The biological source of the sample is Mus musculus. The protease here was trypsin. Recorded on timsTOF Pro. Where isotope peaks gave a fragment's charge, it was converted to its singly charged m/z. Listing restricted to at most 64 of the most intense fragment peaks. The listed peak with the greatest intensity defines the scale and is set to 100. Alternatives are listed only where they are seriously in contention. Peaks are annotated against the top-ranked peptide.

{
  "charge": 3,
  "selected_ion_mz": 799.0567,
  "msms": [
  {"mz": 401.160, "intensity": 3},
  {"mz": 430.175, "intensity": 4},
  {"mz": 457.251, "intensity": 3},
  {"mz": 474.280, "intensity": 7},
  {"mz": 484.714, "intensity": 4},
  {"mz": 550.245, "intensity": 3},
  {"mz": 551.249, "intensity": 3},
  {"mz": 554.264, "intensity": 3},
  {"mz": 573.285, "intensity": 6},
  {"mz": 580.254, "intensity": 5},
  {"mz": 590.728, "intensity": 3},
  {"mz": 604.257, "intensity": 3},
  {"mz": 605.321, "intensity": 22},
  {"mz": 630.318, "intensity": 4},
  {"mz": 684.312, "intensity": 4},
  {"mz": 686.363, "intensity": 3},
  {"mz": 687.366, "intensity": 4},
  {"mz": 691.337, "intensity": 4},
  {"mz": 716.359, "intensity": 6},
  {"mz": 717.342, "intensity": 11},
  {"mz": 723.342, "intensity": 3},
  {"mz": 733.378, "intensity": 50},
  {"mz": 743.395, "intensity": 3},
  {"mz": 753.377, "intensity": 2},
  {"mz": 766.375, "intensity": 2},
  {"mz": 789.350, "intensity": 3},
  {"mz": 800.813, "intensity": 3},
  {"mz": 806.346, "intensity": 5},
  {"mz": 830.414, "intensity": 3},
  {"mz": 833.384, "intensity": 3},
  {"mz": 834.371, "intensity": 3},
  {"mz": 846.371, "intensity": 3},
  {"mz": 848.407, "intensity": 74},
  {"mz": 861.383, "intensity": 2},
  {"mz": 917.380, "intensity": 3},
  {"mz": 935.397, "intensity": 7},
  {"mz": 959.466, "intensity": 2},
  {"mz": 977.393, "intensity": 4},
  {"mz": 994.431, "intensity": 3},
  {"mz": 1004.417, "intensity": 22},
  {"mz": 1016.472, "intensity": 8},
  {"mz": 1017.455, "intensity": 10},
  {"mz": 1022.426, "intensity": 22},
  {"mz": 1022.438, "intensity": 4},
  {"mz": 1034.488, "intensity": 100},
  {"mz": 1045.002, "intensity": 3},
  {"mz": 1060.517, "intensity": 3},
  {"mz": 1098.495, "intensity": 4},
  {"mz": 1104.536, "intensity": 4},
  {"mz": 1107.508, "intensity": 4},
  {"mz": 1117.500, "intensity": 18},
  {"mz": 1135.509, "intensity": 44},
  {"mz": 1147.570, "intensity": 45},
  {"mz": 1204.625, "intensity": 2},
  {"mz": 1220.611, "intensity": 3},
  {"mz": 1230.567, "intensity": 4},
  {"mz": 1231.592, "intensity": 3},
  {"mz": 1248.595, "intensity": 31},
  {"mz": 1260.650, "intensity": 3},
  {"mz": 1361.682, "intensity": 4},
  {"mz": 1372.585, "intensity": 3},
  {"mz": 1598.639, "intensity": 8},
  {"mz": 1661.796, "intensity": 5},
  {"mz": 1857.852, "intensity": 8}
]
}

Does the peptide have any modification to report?
No modifications to list.

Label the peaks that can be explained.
{"b4-H2O": 401.160, "int. WDQ": 430.175, "y3-NH3": 457.251, "y3": 474.280, "y4": 605.321, "y10^2": 687.366, "b7": 691.337, "y5-NH3": 716.359, "y5": 733.378, "b8": 806.346, "y6": 848.407, "b9-H2O": 917.380, "b9": 935.397, "a10": 994.431, "b10-H2O": 1004.417, "y7-H2O": 1016.472, "y7-NH3": 1017.455, "b10": 1022.426, "y7": 1034.488, "y17-NH3^2": 1045.002, "a11": 1107.508, "b11-H2O": 1117.500, "b11": 1135.509, "y8": 1147.570, "b12-H2O": 1230.567, "b12": 1248.595, "y9": 1260.650, "b13": 1361.682}

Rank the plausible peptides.
STTESGKDESLIIWDQMWIR
Certainty: very high, 99%

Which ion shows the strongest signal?
m/z 1034.488: y7, the last 7 residues (WDQMWIR), charge 1+.

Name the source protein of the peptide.
Mucin-2 (Muc5b, E9Q5I3), residues 4195 to 4214.